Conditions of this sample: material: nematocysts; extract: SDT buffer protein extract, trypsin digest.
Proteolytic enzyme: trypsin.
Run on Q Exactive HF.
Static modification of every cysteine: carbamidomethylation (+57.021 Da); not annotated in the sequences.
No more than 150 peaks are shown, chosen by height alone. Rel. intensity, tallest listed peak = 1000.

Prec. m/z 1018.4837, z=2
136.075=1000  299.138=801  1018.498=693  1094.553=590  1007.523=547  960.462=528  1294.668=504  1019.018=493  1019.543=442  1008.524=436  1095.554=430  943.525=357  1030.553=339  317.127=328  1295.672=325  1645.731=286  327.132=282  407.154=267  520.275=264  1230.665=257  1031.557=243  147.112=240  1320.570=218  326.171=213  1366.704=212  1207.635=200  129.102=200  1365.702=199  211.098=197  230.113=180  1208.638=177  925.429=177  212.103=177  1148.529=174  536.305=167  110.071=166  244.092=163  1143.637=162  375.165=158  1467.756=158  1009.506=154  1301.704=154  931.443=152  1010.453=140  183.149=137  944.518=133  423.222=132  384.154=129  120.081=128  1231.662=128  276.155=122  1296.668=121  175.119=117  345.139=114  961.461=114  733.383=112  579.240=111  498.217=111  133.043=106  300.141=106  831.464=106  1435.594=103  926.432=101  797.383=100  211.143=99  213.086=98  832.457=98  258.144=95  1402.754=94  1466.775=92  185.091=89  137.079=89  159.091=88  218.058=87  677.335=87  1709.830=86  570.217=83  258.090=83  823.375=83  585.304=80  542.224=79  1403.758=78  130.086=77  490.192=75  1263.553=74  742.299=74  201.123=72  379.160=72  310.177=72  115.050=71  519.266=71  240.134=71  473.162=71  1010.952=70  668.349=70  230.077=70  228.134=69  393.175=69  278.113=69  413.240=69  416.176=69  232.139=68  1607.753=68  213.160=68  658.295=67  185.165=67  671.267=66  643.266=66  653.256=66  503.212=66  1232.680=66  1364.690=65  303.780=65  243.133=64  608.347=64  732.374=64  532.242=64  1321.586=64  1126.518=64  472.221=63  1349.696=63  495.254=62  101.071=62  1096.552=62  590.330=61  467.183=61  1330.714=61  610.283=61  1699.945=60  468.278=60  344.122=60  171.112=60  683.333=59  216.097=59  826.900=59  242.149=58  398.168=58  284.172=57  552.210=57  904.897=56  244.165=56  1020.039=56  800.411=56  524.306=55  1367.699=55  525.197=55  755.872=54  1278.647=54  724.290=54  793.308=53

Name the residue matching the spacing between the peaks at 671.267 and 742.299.
Taking the difference yields 71.032, in agreement with alanine (A), residue mass 71.037.

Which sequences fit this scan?
YYGGETASLSPLNM(ox)LFEK
P(correct): 99%
Lower-ranked matches: none found

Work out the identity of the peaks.
y1 +K (147.112), y2 +E (276.155), y3 +F (423.222), y4 +L (536.305), y5 +M(ox) (683.333), y6 +N (797.383), y8 +PL (1007.523), y9 +S (1094.553), y10 +L (1207.635), y11 +S (1294.668), y12 +A (1365.702), y16 (1709.830), b2 +YY (327.132), b3 +G (384.154), b5 +GE (570.217), b6 +T (671.267), b7 +A (742.299), y1-H2O (129.102), y1-NH3 (130.086), y2-H2O (258.144), y6-CH4SO (733.383), y8-CH4SO (943.525), y9-CH4SO (1030.553), y10-CH4SO (1143.637), y11-CH4SO (1230.665), y12-CH4SO (1301.704), y13-CH4SO (1402.754), b5-H2O (552.210), b6-H2O (653.256), b7-H2O (724.290), a2 (299.138), a5 (542.224), a6 (643.266), GGE internal (244.092), YGG internal (278.113), GGET internal (345.139), YGGE internal (407.154), PLNM(ox) internal (472.221), PLNM(ox)L internal (585.304), PLNM(ox)LF internal (732.374), F immonium (120.081), Y immonium (136.075), Y immonium M+1 (137.079), a2 M+1 (300.141), y8 M+1 (1008.524), y9-CH4SO M+1 (1031.557), y9 M+1 (1095.554), y9 M+2 (1096.552), y10 M+1 (1208.638), y11-CH4SO M+1 (1231.662), y11 M+1 (1295.672), y11 M+2 (1296.668), y12 M+1 (1366.704), y12 M+2 (1367.699), y13-CH4SO M+1 (1403.758)

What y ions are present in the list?
y1, y2, y3, y4, y5, y6, y8, y9, y10, y11, y12 and y16.

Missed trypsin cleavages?
No site was missed.

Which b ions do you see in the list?
b2, b3, b5, b6 and b7.

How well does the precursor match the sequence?
Calc. m/z 1018.4877, error -3.9 ppm.